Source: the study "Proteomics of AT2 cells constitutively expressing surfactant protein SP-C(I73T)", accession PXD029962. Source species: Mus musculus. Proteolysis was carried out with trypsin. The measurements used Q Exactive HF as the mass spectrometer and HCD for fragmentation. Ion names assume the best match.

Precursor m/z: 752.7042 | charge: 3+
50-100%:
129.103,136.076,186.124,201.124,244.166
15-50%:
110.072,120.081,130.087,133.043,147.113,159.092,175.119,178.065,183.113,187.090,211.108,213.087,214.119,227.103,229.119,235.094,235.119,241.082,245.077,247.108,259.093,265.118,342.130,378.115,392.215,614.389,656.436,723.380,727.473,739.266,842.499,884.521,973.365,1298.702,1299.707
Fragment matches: 147.113 [y1]; 614.389 [y5]; 727.473 [y6]; 842.499 [y7]; 1298.702 [y11]; 229.119 [b2]; 129.103 [y1-H2O]; 130.087 [y1-NH3]; 211.108 [b2-H2O]; 201.124 [a2]; 1299.707 [y11 iso1]
Putative peptide: EVEEEVENPEMVDLPEKLK
Posterior probability: 90%
Chemical formula: C97H158N22O37S
Theoretical neutral mass: 2255.0879 Da
Error: +1.3 ppm
Intensity explained: 31%
Species: Mus musculus
Observed mass: 2255.091 Da